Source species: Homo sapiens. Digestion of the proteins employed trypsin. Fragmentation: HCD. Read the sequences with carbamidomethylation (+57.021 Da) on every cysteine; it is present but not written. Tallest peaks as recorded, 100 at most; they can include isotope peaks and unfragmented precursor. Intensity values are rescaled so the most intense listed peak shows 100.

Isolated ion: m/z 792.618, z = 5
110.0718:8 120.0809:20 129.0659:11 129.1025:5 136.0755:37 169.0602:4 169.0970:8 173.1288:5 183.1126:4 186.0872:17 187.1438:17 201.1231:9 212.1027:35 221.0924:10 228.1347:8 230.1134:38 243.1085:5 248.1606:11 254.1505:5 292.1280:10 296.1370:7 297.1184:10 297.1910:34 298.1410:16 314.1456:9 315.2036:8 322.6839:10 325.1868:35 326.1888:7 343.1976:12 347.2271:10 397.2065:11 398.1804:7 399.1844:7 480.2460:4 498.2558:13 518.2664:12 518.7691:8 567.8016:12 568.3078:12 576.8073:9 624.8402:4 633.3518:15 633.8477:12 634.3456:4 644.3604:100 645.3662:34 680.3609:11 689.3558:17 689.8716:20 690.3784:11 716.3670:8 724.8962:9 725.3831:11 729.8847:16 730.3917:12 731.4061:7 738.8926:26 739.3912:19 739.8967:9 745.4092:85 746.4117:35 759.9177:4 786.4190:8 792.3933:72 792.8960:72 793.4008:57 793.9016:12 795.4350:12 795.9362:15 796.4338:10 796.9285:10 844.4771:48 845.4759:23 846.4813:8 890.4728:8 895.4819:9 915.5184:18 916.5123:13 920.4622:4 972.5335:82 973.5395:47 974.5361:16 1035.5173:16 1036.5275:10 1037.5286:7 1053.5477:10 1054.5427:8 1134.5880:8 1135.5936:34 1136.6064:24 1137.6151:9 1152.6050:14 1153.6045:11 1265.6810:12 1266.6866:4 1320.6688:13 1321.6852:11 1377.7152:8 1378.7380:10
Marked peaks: 248.16 (y2+ +TK), 347.23 (y3+ +V), 644.36 (y6+ +PAE), 322.68 (y6++), 745.41 (y7+ +T), 844.48 (y8+ +V), 915.52 (y9+ +A), 972.53 (y10+ +G), 1135.59 (y11+ +Y), 568.31 (y11++), 1320.67 (y13+ +GQ), 129.07 (b2+ +GA), 230.11 (b3+ +T), 343.20 (b4+ +I), 129.10 (y1-H2O+), 212.10 (b3-H2O+), 325.19 (b4-H2O+), 1377.72 (b14-H2O+), 689.36 (b14-H2O++), 738.89 (b15-H2O++), 795.44 (b16-H2O++), 315.20 (a4+), 169.10 (int. PA), 173.13 (int. SL-CO), 183.11 (int. SL-H2O), 186.09 (int. AN), 201.12 (int. SL), 221.09 (int. YG), 228.13 (int. VQ), 243.11 (int. NQ), 292.13 (int. QY), 298.14 (int. PAE), 314.15 (int. ANQ), 397.21 (int. PAEV), 398.18 (int. PYH), 399.18 (int. TPAE), 498.26 (int. PAEVT), 110.07 (imm(H)), 120.08 (imm(F)), 136.08 (imm(Y)), 326.19 (b4-H2O+ isotope), 645.37 (y6+ isotope), 739.39 (b15-H2O++ isotope), 739.90 (b15-H2O++ 2nd isotope), 746.41 (y7+ isotope), 795.94 (b16-H2O++ isotope), 796.43 (b16-H2O++ 2nd isotope), 796.93 (b16-H2O++ 3rd isotope), 845.48 (y8+ isotope), 846.48 (y8+ 2nd isotope), 973.54 (y10+ isotope), 974.54 (y10+ 2nd isotope), 1136.61 (y11+ isotope), 1137.62 (y11+ 2nd isotope)
Assignment: GATIPYHPSLSLGTVLLSANQGFSVQGQYGAVTPAEVTK
Conf.: good
Other contenders: -
PTMs: none | Chemical formula: C178H280N46O56 | Monoisotopic mass: 3958.0476 Da | Intensity explained: 63% | Backbone bonds with an ion: 12 of 38 | Measured neutral mass: 3958.054 Da